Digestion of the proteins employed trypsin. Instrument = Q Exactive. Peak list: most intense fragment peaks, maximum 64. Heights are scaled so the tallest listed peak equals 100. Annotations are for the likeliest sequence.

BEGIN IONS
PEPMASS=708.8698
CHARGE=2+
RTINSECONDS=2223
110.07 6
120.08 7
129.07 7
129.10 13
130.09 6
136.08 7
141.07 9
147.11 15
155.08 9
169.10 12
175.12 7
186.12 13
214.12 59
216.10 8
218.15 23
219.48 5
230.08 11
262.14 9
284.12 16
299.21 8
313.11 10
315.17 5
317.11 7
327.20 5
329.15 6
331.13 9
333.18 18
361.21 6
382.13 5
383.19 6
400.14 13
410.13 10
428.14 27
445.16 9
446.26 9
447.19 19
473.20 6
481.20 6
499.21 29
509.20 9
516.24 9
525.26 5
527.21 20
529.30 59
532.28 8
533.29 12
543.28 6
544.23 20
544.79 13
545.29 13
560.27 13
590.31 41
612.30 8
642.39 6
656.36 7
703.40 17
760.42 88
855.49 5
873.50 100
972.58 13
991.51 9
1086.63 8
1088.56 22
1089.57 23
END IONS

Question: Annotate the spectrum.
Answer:
147.11  y1 +K
218.15  y2 +A
333.18  y3 +D
446.26  y4 +L
533.29  y5 +S
590.31  y6 +G
703.40  y7 +L
760.42  y8 +G
873.50  y9 +L
972.58  y10 +V
129.07  b2 +AG
216.10  b3 +S
331.13  b4 +D
445.16  b5 +N
544.23  b6 +V
129.10  y1-H2O
130.09  y1-NH3
315.17  y3-H2O
855.49  y9-H2O
313.11  b4-H2O
428.14  b5-NH3
527.21  b6-NH3
516.24  a6
186.12  int. NV-CO
214.12  int. NV
230.08  int. DN
317.11  int. SDN
327.20  int. NVL
329.15  int. DNV

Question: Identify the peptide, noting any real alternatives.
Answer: AGSDNVLGLGSLDAK, probability 99%

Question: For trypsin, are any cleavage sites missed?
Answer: No, none.

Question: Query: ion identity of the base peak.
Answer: You are looking at y9 at m/z 873.50, which corresponds to the last 9 residues (LGLGSLDAK), charge 1+.

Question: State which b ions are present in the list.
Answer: b2, b3, b4, b5 and b6.